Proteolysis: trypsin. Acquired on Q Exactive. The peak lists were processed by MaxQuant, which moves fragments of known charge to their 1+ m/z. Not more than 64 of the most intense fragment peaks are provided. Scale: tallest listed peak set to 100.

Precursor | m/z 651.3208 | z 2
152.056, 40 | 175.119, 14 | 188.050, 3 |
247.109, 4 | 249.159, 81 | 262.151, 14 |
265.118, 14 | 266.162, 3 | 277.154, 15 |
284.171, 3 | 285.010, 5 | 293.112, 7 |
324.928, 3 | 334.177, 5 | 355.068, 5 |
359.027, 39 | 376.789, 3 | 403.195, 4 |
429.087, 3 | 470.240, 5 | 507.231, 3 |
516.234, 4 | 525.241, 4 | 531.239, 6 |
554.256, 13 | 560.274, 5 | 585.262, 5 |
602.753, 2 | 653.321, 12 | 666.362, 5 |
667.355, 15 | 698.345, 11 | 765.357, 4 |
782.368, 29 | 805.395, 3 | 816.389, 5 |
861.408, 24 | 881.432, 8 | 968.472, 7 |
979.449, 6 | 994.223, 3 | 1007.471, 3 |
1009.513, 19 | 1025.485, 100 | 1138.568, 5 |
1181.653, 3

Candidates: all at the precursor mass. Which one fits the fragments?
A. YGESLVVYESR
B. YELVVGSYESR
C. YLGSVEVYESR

Final answer: C, YLGSVEVYESR.

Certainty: 99%
What each peak is:
175.119: y1
249.159: a2
262.151: y2
265.118: int YE-28
277.154: b2
293.112: int YE
334.177: b3
403.195: b4-18
554.256: y4
653.321: y5
782.368: y6
881.432: y7
968.472: y8
1007.471: y9-18
1025.485: y9
1138.568: y10